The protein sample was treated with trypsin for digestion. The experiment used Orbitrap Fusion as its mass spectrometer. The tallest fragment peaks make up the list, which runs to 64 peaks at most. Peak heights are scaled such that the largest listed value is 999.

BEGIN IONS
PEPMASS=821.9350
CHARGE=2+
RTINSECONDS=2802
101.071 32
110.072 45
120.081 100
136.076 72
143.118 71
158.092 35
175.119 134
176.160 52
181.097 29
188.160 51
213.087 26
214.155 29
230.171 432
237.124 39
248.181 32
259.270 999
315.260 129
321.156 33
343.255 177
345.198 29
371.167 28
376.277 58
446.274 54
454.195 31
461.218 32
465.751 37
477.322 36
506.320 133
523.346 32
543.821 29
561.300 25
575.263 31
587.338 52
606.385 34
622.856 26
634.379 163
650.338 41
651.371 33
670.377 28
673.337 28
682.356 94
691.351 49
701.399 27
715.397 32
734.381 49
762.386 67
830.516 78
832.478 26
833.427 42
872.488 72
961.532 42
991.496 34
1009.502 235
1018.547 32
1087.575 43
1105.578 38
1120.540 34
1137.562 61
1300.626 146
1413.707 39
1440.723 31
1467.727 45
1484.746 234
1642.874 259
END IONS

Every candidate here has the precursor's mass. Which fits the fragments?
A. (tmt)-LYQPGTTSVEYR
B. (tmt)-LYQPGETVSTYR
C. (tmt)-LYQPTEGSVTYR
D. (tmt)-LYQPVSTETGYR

(C)
Matched ions (b and y): 7 for A, 8 for B, 12 for C and 7 for D.

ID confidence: 0.99
Fragment annotation: imm(Q) at 101.071 | imm(Y) at 136.076 | y1-NH3 at 158.092 | y1 at 175.119 | cleaved tag at 230.171 | a1 at 315.260 | y2-NH3 at 321.156 | b1 at 343.255 | b2 at 506.320 | a3 at 606.385 | b3 at 634.379 | y6 at 682.356 | b5 at 832.478 | b6 at 961.532 | y9-H2O at 991.496 | y9 at 1009.502 | b7 at 1018.547 | b8-H2O at 1087.575 | b8 at 1105.578 | y10-NH3 at 1120.540 | y10 at 1137.562 | y11 at 1300.626 | prec at 1642.874